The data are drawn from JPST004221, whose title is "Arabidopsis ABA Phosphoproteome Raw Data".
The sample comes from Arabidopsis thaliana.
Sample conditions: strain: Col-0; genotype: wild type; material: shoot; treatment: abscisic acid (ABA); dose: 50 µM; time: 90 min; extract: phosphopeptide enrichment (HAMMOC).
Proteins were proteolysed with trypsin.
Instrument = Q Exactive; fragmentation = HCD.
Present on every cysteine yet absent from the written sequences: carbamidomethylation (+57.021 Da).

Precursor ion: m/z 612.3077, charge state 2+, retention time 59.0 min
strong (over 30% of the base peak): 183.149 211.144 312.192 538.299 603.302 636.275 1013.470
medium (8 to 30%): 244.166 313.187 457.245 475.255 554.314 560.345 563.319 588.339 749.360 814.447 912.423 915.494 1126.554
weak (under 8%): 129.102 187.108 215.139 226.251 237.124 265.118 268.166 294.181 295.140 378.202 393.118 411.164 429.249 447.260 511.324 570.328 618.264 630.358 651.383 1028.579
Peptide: PLTYIPQS(+79.97)PK (99%)
Molecular formula: C54H87N12O18P; Calculated monoisotopic mass: 1222.5999 Da; Mass error: +0.8 ppm; Share of listed intensity explained: 94%; Neutral mass: 1222.601 Da; Residues the ladder does not order: P6-Q7, P9-K10
Peak labels: 244.166 y(2) +PK | 411.164 y(3) +S(+79.97) | 636.275 y(5) +PQ | 749.360 y(6) +I | 912.423 y(7) +Y | 1013.470 y(8) +T | 1126.554 y(9) +L | 211.144 b(2) +PL | 312.192 b(3) +T | 475.255 b(4) +Y | 588.339 b(5) +I | 129.102 y(1)-H2O | 313.187 y(3)-H3PO4 | 538.299 y(5)-H3PO4 | 618.264 y(5)-H2O | 651.383 y(6)-H3PO4 | 814.447 y(7)-H3PO4 | 915.494 y(8)-H3PO4 | 1028.579 y(9)-H3PO4 | 294.181 b(3)-H2O | 457.245 b(4)-H2O | 570.328 b(5)-H2O | 183.149 a(2) | 447.260 a(4) | 560.345 a(5) | 563.319 precursor-H3PO4++ | 603.302 precursor-H2O++ | 215.139 LT internal | 237.124 TY-CO internal | 265.118 TY internal | 378.202 LTY internal | 393.118 PQS(+79.97) internal